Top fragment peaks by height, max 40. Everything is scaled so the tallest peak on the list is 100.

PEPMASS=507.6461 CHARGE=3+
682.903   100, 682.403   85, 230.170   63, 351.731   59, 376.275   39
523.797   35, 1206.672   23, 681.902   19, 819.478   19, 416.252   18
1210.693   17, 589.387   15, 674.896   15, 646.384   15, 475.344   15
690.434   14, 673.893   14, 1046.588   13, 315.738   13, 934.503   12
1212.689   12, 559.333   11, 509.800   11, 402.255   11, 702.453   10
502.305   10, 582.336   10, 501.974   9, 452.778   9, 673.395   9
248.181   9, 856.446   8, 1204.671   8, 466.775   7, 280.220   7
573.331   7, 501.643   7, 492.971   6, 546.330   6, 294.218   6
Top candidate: (tmt)-K(tmt)DETNVK(tmt) (99%)
Mods: a TMT 6/10/11-plex tag on the N-terminus, a TMT 6/10/11-plex tag on K1 and a TMT 6/10/11-plex tag on K7 | Monoisotopic mass: 1519.9178 Da | Intensity explained: 46% | Bond coverage: 6 of 6 | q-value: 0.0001 | Species: Mus musculus | Observed mass: 1519.916 Da | Stretches of unproven order: none
Peak annotations: 230.170 -> whole tag; 294.218 -> b1(2+); 351.731 -> b2(2+); 376.275 -> y1; 416.252 -> b3(2+); 466.775 -> b4(2+); 475.344 -> y2; 501.643 -> prec-H2O(3+); 501.974 -> prec-NH3(3+); 502.305 -> prec-NH3(3+) 13C; 523.797 -> b5(2+); 573.331 -> b6(2+); 589.387 -> y3; 690.434 -> y4; 702.453 -> b2; 819.478 -> y5; 934.503 -> y6; 1046.588 -> b5

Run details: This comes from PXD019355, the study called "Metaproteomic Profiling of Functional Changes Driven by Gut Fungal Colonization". Sample from Mus musculus. Experimental condition: material: jejunal tissue. Enzyme: trypsin. The instrument was Orbitrap Fusion Lumos, and the fragmentation method was HCD.